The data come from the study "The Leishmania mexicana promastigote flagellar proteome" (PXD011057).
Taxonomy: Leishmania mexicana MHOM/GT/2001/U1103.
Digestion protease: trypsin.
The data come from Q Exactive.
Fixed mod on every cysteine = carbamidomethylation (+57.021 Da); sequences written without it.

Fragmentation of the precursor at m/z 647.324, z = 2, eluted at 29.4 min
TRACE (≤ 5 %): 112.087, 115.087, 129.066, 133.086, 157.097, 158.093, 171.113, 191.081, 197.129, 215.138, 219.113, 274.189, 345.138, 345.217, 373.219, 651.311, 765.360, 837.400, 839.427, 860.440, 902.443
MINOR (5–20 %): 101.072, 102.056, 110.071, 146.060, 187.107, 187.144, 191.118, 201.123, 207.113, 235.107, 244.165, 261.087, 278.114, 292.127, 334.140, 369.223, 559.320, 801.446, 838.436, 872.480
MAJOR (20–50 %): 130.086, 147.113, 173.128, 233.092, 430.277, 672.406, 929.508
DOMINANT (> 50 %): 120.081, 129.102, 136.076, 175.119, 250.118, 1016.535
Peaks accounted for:
101.072  internal-GA-CO
102.056  imm E
112.087  imm R-NH3
129.066  internal-GA
129.102  internal-GV-CO
136.076  imm Y
157.097  internal-GV
158.093  y1-NH3+
175.119  y1+
250.118  a2+
261.087  b2-NH3+
274.189  y2+
278.114  b2+
345.138  internal-SGAE
430.277  y4+
559.320  y5+
672.406  y6+
801.446  y7+
872.480  y8+
929.508  y9+
1016.535  y10+
Call: NYSGAEIEGVVR
Certainty: 99%
Alternatives: none in contention
Mods: none
Formula: C55H88N16O20
Monoisotopic mass: 1292.6361 Da
Backbone bonds with an ion: 9 of 11
Source protein: Vesicle-fusing ATPase (LMXM_20_0810, E9AUL9)
Position in protein: 434-445
Taxon: Leishmania mexicana
Observed mass: 1292.633 Da